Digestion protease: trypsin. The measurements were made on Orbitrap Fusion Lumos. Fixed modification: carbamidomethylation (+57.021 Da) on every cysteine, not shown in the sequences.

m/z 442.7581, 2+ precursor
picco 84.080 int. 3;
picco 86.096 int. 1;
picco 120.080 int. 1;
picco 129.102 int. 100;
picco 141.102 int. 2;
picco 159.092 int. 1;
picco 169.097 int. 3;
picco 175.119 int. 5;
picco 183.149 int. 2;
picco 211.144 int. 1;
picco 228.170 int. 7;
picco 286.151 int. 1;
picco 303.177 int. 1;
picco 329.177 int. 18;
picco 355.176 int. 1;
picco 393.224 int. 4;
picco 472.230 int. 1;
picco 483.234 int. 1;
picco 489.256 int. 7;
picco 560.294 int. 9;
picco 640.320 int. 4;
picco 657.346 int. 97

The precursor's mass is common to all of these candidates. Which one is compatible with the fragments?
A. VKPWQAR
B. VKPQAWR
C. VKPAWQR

C. Series b and y, matched ions: 6 for A, 6 for B and 8 for C.

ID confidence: 99%
What each peak is: 84.08 = imm. K-NH3, 141.10 = int PA-CO, 159.09 = imm. W, 169.10 = int PA, 175.12 = y1, 211.14 = b2-NH3, 228.17 = b2, 286.15 = y2-NH3, 303.18 = y2, 329.18 = y5^2, 355.18 = int PAW, 393.22 = y6^2, 472.23 = y3-NH3, 483.23 = int PAWQ, 489.26 = y3, 560.29 = y4, 640.32 = y5-NH3, 657.35 = y5